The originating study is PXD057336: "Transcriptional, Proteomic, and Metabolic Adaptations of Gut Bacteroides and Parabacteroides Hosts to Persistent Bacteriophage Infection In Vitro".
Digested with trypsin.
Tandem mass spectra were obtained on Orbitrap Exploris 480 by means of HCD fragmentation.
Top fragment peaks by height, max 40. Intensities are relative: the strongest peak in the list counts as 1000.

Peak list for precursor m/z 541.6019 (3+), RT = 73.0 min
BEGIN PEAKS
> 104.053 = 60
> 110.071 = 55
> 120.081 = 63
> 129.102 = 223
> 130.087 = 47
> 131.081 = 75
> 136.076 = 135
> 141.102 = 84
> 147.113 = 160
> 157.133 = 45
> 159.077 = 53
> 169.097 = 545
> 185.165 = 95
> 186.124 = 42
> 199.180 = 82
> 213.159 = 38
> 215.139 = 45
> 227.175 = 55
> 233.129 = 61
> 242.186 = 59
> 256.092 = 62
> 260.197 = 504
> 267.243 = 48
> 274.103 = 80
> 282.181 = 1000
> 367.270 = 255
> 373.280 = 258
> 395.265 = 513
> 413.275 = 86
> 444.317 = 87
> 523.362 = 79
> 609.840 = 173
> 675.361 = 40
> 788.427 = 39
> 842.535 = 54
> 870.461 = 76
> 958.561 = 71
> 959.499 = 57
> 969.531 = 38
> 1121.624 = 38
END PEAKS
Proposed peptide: ASDMPYNIDLKDLK
P(correct): 90%
Modifications: none
Mass error: -11.3 ppm
Share of listed intensity explained: 32%
Backbone bonds with an ion: 7 of 13
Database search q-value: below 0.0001
Protein: DUF4836 family protein (DWX27_12480, A0AAQ0LM89)
Position in protein: 227-240
Species: Bacteroides intestinalis
Observed mass: 1621.784 Da
Assigned peaks:
104.053  M immonium
129.102  y1-H2O
130.087  y1-NH3
131.081  a2
136.076  Y immonium
147.113  y1
159.077  b2
242.186  y2-H2O
256.092  b3-H2O
260.197  y2
274.103  b3
609.840  y10²⁺
675.361  y11²⁺
958.561  y8
1121.624  y9